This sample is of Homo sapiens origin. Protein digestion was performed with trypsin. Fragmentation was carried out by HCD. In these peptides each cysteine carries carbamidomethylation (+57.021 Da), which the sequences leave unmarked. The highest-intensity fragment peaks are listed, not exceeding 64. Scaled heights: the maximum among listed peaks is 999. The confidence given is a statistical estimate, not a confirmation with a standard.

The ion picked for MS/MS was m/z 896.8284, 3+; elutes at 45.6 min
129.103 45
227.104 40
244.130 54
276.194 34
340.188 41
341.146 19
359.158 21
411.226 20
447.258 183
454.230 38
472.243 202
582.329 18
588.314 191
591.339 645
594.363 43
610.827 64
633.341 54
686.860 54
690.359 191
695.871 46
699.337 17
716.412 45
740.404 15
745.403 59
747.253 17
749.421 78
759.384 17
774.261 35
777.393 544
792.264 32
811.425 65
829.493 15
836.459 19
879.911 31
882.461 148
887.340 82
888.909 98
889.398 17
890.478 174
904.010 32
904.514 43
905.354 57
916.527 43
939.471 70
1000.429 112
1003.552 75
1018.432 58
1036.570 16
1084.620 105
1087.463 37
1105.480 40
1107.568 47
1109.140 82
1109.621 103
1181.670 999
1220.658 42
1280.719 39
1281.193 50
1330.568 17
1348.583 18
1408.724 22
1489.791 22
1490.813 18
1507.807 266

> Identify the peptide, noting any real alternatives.
KDDLPELAGPALSTVPPASLKPTASGR
Probability: 99%

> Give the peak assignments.
1181.670: y12
591.339: y12++
1507.807: b15
472.243: b4
588.314: y6
882.461: b8
1084.620: y11
811.425: b7
610.827: b12++
745.403: b15-H2O++
244.130: b2
1107.568: b11
695.871: b14-H2O++
716.412: y7
594.363: int(PPASLK)
904.514: y19++ isotope
916.527: y9
1220.658: b12
340.188: int(LPE)
227.104: b2-NH3
454.230: b4-H2O
904.010: y19++
1489.791: b15-H2O
359.158: b3
411.226: int(PELA)
341.146: b3-H2O
582.329: y12-H2O++
829.493: y8

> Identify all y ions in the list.
y6, y7, y8, y9, y11, y12 and y19.

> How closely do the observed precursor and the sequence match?
A theoretical m/z of 896.8237 puts the error at +5.2 ppm.